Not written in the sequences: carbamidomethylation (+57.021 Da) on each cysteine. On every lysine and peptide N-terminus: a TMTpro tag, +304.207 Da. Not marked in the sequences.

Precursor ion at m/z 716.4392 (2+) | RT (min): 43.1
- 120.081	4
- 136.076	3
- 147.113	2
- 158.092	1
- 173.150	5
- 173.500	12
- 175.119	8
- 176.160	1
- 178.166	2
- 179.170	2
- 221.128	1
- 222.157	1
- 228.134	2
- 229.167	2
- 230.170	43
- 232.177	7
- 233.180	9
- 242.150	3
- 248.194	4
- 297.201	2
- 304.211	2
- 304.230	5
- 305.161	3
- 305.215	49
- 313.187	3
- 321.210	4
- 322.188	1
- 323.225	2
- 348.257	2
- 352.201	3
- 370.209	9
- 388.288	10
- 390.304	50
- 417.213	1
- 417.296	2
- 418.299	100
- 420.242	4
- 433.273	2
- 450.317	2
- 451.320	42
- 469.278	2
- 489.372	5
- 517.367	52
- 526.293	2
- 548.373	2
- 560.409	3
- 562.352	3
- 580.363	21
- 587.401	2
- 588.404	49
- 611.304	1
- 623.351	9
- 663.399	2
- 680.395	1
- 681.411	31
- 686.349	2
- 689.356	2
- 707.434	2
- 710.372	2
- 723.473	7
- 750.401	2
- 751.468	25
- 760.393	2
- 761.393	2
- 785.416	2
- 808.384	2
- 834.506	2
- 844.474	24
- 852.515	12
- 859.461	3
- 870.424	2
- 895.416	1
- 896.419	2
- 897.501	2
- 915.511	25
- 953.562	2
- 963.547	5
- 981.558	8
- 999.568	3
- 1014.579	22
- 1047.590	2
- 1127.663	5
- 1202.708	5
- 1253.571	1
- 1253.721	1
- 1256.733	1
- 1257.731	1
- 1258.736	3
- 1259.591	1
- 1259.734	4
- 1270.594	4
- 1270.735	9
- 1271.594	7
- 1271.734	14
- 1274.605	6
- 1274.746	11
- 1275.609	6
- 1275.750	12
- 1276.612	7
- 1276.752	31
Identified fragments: 136.076 Imm-Y, 305.215 tag ion, 390.304 a1, 418.299 b1, 451.320 y1, 489.372 a2, 517.367 b2, 560.409 a3, 562.352 y2-H2O, 580.363 y2, 588.404 b3, 663.399 y3-H2O, 681.411 y3, 707.434 prec-H2O(2+), 723.473 a4, 751.468 b4, 834.506 b5-H2O, 844.474 y4, 852.515 b5, 897.501 y5-H2O, 915.511 y5, 953.562 a6, 963.547 b6-H2O, 981.558 b6, 1014.579 y6
Top candidate: IVAYTEK, probability 99%
PTMs: only the fixed ones
Formula: C54[13C]14H112N10[15N]4O18
Explained intensity: 61%
Bond coverage: 6 of 6
Source protein: Protein disulfide-isomerase A3 (Pdia3, P11598)
Location: 219-225
Species: Rattus norvegicus
Neutral mass: 1430.864 Da

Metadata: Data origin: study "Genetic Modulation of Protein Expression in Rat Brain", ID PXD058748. Sampled organism(s): Rattus norvegicus. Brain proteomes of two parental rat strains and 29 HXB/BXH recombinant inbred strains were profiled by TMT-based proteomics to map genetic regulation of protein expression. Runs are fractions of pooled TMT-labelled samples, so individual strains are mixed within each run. Conditions of this sample: material: whole brain. Protein digestion was performed with trypsin. The measurements used Orbitrap Fusion as the mass spectrometer and HCD for fragmentation.